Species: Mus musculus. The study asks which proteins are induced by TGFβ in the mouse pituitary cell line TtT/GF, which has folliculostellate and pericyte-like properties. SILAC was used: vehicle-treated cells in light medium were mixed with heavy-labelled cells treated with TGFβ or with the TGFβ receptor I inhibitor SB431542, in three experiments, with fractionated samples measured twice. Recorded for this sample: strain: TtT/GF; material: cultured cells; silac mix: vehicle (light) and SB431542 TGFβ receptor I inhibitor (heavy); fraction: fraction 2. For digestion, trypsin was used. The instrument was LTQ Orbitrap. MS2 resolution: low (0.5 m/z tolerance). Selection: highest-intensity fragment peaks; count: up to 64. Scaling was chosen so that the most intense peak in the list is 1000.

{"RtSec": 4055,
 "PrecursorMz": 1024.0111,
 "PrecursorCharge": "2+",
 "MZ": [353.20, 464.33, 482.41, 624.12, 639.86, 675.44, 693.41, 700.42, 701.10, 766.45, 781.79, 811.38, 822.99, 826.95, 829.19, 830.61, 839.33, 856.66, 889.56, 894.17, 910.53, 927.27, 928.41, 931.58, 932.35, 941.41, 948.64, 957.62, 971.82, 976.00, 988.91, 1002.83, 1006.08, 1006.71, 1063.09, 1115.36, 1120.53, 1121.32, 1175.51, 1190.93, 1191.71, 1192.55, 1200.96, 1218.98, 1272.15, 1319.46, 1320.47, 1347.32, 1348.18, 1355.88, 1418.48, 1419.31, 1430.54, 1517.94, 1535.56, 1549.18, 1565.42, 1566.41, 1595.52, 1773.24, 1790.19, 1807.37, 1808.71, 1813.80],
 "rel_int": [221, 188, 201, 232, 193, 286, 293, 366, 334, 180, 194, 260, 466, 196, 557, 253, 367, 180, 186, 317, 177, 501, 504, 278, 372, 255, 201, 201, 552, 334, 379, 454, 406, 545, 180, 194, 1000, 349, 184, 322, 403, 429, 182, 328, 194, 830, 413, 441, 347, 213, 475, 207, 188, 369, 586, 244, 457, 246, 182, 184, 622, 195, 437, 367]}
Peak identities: {"y(3) +ISK[+6.0201]": 353.20, "y(4) +E": 482.41, "y(6) +AF": 700.42, "y(7) +E": 829.19, "y(8) +Q": 957.62, "y(9) +Y": 1120.53, "y(10) +A": 1191.71, "y(11) +Q": 1319.46, "y(15)++": 889.56, "b(9)": 927.27, "b(12) +YQE": 1347.32, "b(13) +A": 1418.48, "b(14) +F": 1565.42, "y(7)-H2O": 811.38, "y(12)-NH3": 1430.54, "y(11) M+1": 1320.47, "b(12) M+1": 1348.18, "b(13) M+1": 1419.31, "b(14) M+1": 1566.41}
Rank 1: GIVDQSQQAYQEAFEISK[+6.0201]
Confidence: 99%
Monoisotopic mass: 2046.0001 Da
Precursor error: +3.7 ppm
Intensity explained: 35%
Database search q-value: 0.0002
Source protein: 14-3-3 protein zeta/delta (Ywhaz, P63101)